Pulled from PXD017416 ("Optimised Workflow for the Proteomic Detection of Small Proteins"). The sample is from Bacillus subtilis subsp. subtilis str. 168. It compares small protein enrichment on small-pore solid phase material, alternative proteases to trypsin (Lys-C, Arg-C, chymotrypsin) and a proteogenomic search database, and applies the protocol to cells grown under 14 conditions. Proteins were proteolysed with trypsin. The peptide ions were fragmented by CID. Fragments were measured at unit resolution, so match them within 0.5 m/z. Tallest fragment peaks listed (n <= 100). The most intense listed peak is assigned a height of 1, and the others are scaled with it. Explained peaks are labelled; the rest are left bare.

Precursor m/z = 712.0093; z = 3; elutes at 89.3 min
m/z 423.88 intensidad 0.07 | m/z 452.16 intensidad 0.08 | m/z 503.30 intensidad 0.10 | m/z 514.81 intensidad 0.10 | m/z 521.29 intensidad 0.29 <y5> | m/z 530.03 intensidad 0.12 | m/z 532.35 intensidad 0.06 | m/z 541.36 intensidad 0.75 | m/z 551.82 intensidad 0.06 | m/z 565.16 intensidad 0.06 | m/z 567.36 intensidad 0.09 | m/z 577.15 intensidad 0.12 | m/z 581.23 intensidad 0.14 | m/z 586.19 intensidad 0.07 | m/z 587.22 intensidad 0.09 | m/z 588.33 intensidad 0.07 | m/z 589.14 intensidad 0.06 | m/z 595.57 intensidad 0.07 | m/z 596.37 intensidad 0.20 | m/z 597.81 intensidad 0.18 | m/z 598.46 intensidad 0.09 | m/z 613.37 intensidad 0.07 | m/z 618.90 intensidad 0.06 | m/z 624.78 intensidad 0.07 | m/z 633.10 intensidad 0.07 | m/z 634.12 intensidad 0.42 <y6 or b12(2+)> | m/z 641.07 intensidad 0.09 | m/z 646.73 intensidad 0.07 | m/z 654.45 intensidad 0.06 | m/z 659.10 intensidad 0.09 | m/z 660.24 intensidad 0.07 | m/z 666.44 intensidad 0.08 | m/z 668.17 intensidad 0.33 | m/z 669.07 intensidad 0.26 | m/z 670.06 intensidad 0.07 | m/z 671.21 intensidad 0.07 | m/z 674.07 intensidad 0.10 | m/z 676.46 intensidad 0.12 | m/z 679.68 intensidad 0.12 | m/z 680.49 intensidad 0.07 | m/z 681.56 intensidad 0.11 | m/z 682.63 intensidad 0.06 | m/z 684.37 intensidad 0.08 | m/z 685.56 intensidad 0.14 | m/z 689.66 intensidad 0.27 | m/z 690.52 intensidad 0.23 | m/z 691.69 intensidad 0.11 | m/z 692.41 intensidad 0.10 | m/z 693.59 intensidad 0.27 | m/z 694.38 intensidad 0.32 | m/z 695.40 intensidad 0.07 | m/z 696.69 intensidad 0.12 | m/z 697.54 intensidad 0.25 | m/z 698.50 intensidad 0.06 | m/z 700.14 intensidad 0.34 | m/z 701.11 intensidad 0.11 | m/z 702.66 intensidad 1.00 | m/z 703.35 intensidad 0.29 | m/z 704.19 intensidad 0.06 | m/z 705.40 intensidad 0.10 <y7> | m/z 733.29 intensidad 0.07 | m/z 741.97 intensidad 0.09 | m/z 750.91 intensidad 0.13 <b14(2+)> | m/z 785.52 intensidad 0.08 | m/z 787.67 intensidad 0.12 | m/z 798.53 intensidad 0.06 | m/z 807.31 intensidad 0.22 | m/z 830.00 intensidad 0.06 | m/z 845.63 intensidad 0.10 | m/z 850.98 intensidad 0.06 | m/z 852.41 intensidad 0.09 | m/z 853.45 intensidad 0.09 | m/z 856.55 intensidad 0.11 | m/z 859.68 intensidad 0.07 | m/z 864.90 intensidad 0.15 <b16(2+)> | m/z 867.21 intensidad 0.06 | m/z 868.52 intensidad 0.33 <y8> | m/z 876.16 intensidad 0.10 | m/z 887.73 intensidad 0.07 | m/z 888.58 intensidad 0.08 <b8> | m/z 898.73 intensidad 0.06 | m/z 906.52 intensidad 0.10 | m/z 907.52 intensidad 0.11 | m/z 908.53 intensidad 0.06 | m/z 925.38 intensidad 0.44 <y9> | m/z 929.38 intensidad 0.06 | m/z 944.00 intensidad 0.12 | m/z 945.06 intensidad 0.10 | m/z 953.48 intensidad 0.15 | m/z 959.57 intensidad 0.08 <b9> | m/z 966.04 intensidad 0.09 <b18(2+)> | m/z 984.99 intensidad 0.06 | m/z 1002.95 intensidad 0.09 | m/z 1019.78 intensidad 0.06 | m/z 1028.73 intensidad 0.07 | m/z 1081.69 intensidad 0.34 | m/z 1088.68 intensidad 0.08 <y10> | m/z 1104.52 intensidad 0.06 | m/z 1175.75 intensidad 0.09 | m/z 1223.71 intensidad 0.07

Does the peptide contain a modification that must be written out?
Nope.

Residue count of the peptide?
A total of 20 residues.

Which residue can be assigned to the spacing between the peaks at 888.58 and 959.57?
Observed 70.99, residue mass 71.04, matched to alanine (A).

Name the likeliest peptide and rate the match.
{"ALDRSMITASYGYALDSDGK": 0.99}

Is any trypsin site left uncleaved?
1: after R4.

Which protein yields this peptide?
Uncharacterized protein YqjE (yqjE, P54542), residues 148 to 167.